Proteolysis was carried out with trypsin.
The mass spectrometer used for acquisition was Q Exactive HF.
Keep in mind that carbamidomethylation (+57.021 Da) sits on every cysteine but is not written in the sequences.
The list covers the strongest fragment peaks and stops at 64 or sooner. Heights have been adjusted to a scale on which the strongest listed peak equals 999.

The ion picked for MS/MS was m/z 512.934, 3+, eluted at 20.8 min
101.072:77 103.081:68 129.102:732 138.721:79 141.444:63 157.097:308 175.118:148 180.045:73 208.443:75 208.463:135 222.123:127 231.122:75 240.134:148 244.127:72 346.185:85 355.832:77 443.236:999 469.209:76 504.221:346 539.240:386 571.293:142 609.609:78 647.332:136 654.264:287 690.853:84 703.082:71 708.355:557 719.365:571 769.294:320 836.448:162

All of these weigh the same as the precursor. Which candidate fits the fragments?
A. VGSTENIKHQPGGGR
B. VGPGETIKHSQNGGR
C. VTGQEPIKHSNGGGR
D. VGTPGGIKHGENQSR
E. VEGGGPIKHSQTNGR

Result: A, VGSTENIKHQPGGGR.

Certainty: 99%
Ion assignments:
mz,ion
443.236,y5
129.102,a2
719.365,y14++
708.355,y7
157.097,b2
836.448,y8
175.118,y1
571.293,y6
647.332,y12++
222.123,y5++
346.185,y4
690.853,y13++
101.072,immonium Q
244.127,b3